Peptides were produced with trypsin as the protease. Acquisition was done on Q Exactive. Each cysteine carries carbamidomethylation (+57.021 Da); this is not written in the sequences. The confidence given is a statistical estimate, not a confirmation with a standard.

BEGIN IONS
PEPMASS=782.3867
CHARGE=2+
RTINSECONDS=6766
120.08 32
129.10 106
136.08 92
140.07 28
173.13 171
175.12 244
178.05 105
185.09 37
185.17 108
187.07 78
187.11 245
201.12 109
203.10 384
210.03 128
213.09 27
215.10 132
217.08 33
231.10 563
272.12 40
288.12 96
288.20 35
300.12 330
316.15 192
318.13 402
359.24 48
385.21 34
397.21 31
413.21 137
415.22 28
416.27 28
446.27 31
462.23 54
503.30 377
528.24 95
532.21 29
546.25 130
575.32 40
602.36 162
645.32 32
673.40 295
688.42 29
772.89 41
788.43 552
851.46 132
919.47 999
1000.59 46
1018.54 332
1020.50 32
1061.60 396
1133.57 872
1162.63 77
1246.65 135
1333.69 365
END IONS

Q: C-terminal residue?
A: Arginine, R.

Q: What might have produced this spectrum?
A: TESIDVMDAVGSAIR [99%]

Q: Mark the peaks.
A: 175.12 y1; 288.20 y2; 359.24 y3; 446.27 y4; 503.30 y5; 602.36 y6; 673.40 y7; 788.43 y8; 919.47 y9; 1018.54 y10; 1133.57 y11; 1246.65 y12; 1333.69 y13; 231.10 b2; 318.13 b3; 546.25 b5; 645.32 b6; 213.09 b2-18; 300.12 b3-18; 413.21 b4-18; 528.24 b5-18; 203.10 a2; 173.13 SI-28 internal; 187.07 DA internal; 201.12 SI internal; 217.08 ES internal; 316.15 SID internal; 415.22 SIDV internal
Looks chimeric with: DVGETPIYLIASER [z=2] - 215.10 b2; 272.12 b3; 462.23 y4; 575.32 y5; 851.46 y7; 1061.60 y9